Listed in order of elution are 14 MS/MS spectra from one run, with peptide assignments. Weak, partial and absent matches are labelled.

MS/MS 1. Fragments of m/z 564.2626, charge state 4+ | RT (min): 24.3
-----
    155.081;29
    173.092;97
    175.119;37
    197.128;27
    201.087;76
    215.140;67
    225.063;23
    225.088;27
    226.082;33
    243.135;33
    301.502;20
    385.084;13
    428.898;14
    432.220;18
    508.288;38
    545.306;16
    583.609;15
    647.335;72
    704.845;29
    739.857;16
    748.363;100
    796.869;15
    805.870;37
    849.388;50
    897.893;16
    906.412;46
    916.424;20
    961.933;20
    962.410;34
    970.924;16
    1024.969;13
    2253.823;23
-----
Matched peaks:
* 175.119 = y1 +R
* 432.220 = y3 +QE
* 545.306 = y4 +L
* 508.288 = y7^2+ +REK(+57.02)
* 647.335 = y9^2+ +YD
* 704.845 = y10^2+ +D
* 748.363 = y11^2+ +S
* 805.870 = y12^2+ +D
* 849.388 = y13^2+ +S
* 906.412 = y14^2+ +N
* 970.924 = y15^2+ +E
* 201.087 = b2 +AE
* 739.857 = y11-17^2+
* 796.869 = y12-18^2+
* 897.893 = y14-17^2+
* 961.933 = y15-18^2+
* 962.410 = y15-17^2+
* 173.092 = a2
* 215.140 = int(EI-28)
* 243.135 = int(EI)
ID: AEIENSDSDYDREK(+57.02)LQER, 0.60; or AEIENSDSDYDRE(+57.02)KLQER, 0.15; or anything else, 0.25

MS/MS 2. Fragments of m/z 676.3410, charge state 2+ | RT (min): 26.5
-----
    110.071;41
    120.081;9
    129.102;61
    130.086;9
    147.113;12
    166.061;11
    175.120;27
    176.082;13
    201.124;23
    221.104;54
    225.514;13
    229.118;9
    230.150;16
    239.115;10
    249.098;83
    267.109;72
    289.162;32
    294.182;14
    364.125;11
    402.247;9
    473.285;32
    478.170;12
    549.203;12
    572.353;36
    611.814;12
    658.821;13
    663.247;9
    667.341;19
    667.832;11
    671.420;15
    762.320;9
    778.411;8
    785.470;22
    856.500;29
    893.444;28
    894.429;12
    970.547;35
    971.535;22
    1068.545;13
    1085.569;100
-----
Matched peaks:
* 175.120 = y1 +R
* 289.162 = y3 +GG
* 402.247 = y4 +I
* 473.285 = y5 +A
* 572.353 = y6 +V
* 671.420 = y7 +V
* 785.470 = y8 +N
* 856.500 = y9 +A
* 970.547 = y10 +N
* 1085.569 = y11 +N(+0.98)
* 611.814 = y12^2+ +H
* 267.109 = b2 +EH
* 1068.545 = y11-17
* 249.098 = b2-18
* 364.125 = b3-18
* 478.170 = b4-18
* 549.203 = b5-18
* 663.247 = b6-18
* 762.320 = b7-18
* 239.115 = a2
* 667.341 = prec-18^2+
* 667.832 = prec-17^2+
* 110.071 = immonium H
ID: EHN(+0.98)NANVVAIGGR, 0.80; or EHNN(+0.98)ANVVAIGGR, 0.20

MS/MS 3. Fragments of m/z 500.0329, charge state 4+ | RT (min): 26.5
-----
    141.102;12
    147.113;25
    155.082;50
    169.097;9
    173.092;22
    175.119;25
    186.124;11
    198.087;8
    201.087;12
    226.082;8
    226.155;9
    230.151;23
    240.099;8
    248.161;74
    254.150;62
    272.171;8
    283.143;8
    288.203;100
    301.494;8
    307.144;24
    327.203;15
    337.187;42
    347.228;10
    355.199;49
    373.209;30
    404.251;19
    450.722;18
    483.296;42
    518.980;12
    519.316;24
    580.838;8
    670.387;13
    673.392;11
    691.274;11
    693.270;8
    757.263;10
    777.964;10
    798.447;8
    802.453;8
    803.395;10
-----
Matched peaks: no ion series assigned
ID: no peptide assigned

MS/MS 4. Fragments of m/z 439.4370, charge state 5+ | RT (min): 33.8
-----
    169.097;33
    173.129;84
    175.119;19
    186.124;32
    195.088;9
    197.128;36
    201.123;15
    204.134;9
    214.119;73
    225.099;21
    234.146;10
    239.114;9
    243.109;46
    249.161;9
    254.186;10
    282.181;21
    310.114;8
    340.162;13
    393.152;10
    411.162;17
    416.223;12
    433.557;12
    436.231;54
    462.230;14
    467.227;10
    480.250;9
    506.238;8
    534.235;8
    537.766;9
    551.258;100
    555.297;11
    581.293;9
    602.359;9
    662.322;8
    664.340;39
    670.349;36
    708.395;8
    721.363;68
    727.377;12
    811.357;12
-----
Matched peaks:
* 670.349 = y6
* 282.181 = b2-17
ID: LK(+57.02)AEVSHTADTITVDGHTIK, 0.15; or (+57.02)-LKAEVSHTADTITVDGHTIK, 0.10; or anything else, 0.75

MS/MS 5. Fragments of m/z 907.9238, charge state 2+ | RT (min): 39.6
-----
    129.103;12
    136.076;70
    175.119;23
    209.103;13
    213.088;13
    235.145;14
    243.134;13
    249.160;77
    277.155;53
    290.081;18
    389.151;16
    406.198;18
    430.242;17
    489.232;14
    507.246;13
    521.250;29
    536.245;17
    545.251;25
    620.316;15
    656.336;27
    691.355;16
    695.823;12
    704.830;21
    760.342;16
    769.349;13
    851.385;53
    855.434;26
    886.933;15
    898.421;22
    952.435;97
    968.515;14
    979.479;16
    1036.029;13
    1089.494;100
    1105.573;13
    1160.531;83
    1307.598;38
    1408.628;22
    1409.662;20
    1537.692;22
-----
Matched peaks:
* 175.119 = y1 +R
* 521.250 = y4 +MQS
* 620.316 = y5 +V
* 691.355 = y6 +A
* 851.385 = y7 +C(+57.02)
* 952.435 = y8 +T
* 1089.494 = y9 +H
* 545.251 = y9^2+
* 1160.531 = y10 +A
* 1307.598 = y11 +F
* 704.830 = y12^2+ +T
* 1537.692 = y13 +E
* 769.349 = y13^2+
* 277.155 = b2 +YL
* 406.198 = b3 +E
* 507.246 = b4 +T
* 536.245 = y9-18^2+
* 695.823 = y12-18^2+
* 760.342 = y13-18^2+
* 489.232 = b4-18
* 249.160 = a2
* 898.421 = prec-18^2+
* 209.103 = int(AH)
* 243.134 = int(LE)
* 136.076 = immonium Y
ID: YLETFAHTC(+57.02)AVMQSR selected as M+1, 0.99
PTMs: carbamidomethylation on C9

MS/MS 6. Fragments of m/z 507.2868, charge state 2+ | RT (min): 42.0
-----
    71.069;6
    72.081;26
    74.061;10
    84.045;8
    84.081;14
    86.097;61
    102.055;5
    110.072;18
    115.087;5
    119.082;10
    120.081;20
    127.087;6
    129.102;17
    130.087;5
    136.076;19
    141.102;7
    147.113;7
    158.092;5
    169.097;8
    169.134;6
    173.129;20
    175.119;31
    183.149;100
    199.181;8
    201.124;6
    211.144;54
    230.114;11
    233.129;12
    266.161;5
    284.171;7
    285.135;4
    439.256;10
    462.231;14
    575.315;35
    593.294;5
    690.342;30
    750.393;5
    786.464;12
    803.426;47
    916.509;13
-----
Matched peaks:
* 175.119 = y1 +R
* 462.231 = y4 +SAE
* 575.315 = y5 +I
* 690.342 = y6 +D
* 803.426 = y7 +L
* 916.509 = y8 +L
* 211.144 = b2 +PL
* 439.256 = b4 +LD
* 158.092 = y1-17
* 183.149 = a2
* 173.129 = int(IS-28)
* 201.124 = int(IS)
* 84.045 = immonium E-18
* 86.097 = immonium L/I
* 102.055 = immonium E
ID: PLLDISAER, 0.99
PTMs: none

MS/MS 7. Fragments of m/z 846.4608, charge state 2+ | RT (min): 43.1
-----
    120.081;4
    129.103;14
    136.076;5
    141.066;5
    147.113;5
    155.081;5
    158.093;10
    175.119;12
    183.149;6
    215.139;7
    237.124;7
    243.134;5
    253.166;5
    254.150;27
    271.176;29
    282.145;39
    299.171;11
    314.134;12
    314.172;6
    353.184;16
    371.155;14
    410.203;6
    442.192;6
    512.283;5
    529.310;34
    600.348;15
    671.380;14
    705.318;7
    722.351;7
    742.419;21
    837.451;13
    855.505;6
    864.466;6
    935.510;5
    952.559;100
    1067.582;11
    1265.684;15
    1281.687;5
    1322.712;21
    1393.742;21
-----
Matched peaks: no ion series assigned
ID: no confident match

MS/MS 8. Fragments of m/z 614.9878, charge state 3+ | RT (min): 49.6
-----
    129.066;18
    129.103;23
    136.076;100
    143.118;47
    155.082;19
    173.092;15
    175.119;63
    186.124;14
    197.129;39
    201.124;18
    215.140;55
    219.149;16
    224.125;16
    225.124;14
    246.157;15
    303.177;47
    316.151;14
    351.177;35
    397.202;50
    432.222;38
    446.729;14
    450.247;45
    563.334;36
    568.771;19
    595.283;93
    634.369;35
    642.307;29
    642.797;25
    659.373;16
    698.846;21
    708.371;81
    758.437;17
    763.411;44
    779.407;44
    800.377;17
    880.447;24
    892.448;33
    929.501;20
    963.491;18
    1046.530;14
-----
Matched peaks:
* 175.119 = y1 +R
* 246.157 = y2 +A
* 303.177 = y3 +G
* 432.222 = y4 +E
* 595.283 = y5 +Y
* 708.371 = y6 +L
* 779.407 = y7 +A
* 880.447 = y8 +T
* 351.177 = b3 +(+57.02)-GVH
* 450.247 = b4 +V
* 563.334 = b5 +L
* 634.369 = b6 +A
* 763.411 = b7 +E
* 892.448 = b8 +E
* 446.729 = b8^2+
* 963.491 = b9 +A
* 1046.530 = b10-18
* 186.124 = a2
* 129.066 = int(GA)
* 155.082 = int(AT-18)
* 173.092 = int(AT)
* 136.076 = immonium Y
ID: (+57.02)-GVHVLAEEATALYEGAR, 0.25; or GVH(+57.02)VLAEEATALYEGAR, 0.10; or anything else, 0.65

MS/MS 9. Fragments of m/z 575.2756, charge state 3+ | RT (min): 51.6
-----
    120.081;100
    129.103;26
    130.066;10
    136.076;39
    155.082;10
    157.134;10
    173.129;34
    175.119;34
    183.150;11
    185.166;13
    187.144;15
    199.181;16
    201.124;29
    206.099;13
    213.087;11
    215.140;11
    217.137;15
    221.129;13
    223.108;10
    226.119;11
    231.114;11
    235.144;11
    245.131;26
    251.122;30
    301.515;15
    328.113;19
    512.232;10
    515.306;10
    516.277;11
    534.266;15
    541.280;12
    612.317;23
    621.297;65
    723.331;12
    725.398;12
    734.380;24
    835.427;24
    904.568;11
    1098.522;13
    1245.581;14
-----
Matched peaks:
* 175.119 = y1 +R
* 541.280 = y4 +H(+57.02)TA
* 612.317 = y5 +A
* 725.398 = y6 +L
* 1098.522 = y9 +DEE
* 1245.581 = y10 +F
* 251.122 = a2
* 120.081 = immonium F
ID: MFTVFDEELAH(+57.02)TAR, 0.40; or anything else, 0.60

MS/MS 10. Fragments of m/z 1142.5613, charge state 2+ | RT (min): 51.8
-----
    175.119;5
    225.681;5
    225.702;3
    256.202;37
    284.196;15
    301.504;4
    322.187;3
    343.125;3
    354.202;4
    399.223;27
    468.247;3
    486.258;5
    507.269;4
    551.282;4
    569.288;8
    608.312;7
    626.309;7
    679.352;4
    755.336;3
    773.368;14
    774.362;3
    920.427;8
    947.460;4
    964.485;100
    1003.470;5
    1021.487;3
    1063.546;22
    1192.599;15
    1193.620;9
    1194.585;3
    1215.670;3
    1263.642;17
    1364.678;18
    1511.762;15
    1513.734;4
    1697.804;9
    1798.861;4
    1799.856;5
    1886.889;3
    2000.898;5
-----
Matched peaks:
* 175.119 = y1 +R
* 322.187 = y2 +F
* 507.269 = y4 +GQ
* 608.312 = y5 +T
* 679.352 = y6 +A
* 964.485 = y9 +PTS
* 1063.546 = y10 +V
* 1192.599 = y11 +E
* 1263.642 = y12 +A
* 1364.678 = y13 +T
* 1511.762 = y14 +F
* 1697.804 = y16 +GE
* 1798.861 = y17 +T
* 2000.898 = y19 +DS
* 284.196 = b2 +(+57.02)-LL
* 399.223 = b3 +D
* 486.258 = b4 +S
* 773.368 = b7 +TGE
* 920.427 = b8 +F
* 1021.487 = b9 +T
* 947.460 = y9-17
* 468.247 = b4-18
* 569.288 = b5-18
* 626.309 = b6-18
* 1003.470 = b9-18
* 256.202 = a2
* 1799.856 = y17 iso1
ID: (+57.02)-LLDSTGEFTAEVPTSATGQFR, 0.70; or anything else, 0.30

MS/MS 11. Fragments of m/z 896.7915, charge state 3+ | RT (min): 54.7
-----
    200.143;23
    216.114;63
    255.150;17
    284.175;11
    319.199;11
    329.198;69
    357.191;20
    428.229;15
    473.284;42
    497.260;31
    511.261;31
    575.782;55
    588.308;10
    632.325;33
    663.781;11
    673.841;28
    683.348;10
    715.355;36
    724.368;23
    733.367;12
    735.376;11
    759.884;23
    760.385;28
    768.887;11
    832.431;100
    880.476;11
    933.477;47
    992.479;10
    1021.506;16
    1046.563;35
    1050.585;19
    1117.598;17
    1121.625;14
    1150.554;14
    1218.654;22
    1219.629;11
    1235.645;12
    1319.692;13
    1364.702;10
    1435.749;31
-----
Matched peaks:
* 735.376 = y7
* 992.479 = y10 +ADA
* 1150.554 = y12 +SA
* 575.782 = y12^2+
* 1021.506 = b9-18
* 511.261 = b9-18^2+
* 724.368 = b14-17^2+
* 759.884 = b15-17^2+
* 760.385 = b15-17^2+ iso1
ID: LQLSHPAYEPLTGGASAADAVDAFAGR selected as M+3, 0.25; or anything else, 0.75

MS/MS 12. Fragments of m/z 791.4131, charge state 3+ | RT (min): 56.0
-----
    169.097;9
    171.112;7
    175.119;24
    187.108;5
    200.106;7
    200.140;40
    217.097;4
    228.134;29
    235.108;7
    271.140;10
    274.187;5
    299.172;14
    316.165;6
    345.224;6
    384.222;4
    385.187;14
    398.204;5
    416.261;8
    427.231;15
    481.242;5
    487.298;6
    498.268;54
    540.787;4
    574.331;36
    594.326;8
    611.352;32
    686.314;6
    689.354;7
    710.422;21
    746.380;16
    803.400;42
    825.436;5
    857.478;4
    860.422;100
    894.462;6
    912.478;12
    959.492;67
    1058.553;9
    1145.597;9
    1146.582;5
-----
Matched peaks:
* 175.119 = y1 +R
* 274.187 = y2 +V
* 345.224 = y3 +A
* 416.261 = y4 +A
* 487.298 = y5 +A
* 574.331 = y6 +S
* 689.354 = y7 +D
* 746.380 = y8 +G
* 803.400 = y9 +G
* 860.422 = y10 +G
* 959.492 = y11 +V
* 1058.553 = y12 +V
* 1145.597 = y13 +S
* 228.134 = b2 +(+57.02)-AV
* 299.172 = b3 +A
* 427.231 = b4 +Q
* 498.268 = b5 +A
* 611.352 = b6 +L
* 710.422 = b7 +V
* 912.478 = b9 +DS
* 481.242 = b5-17
* 594.326 = b6-17
* 894.462 = b9-18
* 200.140 = a2
* 169.097 = int(PA)
* 171.112 = int(VA)
* 187.108 = int(SV)
* 217.097 = int(FS-18)
* 235.108 = int(FS)
* 271.140 = int(AQA)
* 316.165 = int(PAF)
* 384.222 = int(AQAL)
ID: (+57.02)-AVAQALVDSPAFSVVGGGDSAAAVR, 0.70; or anything else, 0.30

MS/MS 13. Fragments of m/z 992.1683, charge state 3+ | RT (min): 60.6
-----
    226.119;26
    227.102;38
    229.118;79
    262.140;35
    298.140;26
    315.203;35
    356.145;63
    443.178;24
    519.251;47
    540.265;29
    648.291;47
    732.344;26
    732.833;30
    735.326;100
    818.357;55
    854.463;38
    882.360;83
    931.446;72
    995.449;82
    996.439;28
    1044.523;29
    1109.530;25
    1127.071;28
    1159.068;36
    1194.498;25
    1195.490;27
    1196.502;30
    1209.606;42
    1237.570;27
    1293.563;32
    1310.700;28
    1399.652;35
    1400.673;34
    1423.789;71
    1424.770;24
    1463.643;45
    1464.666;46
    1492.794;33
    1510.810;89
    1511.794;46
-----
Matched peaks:
* 519.251 = y4
* 648.291 = y5 +E
* 735.326 = y6 +S
* 882.360 = y7 +M(+15.99)
* 995.449 = y8 +L
* 1237.570 = y10 +EI
* 1159.068 = y20^2+
* 229.118 = b2 +VE
* 1310.700 = b12
* 1423.789 = b13 +L
* 1510.810 = b14 +S
* 818.357 = y7-64
* 931.446 = y8-64
* 1044.523 = y9-64
* 1127.071 = y20-64^2+
* 540.265 = b5-18
* 1492.794 = b14-18
* 227.102 = int(PE)
* 356.145 = int(PEE)
* 443.178 = int(SPEE)
ID: VELDTVPLRDATLSPEEILM(+15.99)SESQER selected as M+1, 0.90
PTMs: oxidation on M20

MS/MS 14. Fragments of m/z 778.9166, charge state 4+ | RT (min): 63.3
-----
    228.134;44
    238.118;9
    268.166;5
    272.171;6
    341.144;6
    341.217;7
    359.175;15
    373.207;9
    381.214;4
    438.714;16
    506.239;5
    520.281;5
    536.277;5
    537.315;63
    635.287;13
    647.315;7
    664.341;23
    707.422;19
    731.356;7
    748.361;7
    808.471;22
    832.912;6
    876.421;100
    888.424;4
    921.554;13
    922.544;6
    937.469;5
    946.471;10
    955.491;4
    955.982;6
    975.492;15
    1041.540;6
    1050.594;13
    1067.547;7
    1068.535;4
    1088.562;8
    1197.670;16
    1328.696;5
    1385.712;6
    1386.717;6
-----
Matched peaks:
* 536.277 = y4
* 664.341 = y5 +Q
* 876.421 = y7 +PD
* 438.714 = y7^2+
* 975.492 = y8 +V
* 1088.562 = y9 +L
* 1385.712 = y26^2+
* 228.134 = b2 +QV
* 341.217 = b3 +L
* 955.491 = b19^2+
* 647.315 = y5-17
* 381.214 = b4-17
* 946.471 = b19-18^2+
* 268.166 = int(LGP)
* 341.144 = int(PDQ)
ID: QVLGPC(+57.02)AVGGLRPEYGPGTLLVPDQFVDR selected as M+2, 0.90
PTMs: carbamidomethylation on C6

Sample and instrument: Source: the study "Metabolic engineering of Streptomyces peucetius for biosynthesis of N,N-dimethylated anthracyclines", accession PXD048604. Sample source (organism): Streptomyces peucetius subsp. caesius. The industrial Streptomyces peucetius strain G001 was engineered with aclarubicin and rhodomycin pathway genes and a dnrS deletion to produce N,N-dimethylated anthracyclines. Label-free quantitative proteomics of the engineered strain MAG304, grown in E1 medium and harvested after 2, 3 or 4 days, was used to check whether the P450 DoxA is abundant enough. Proteolysis was carried out with trypsin. Instrument used: Q Exactive HF. Fragmentation used: HCD.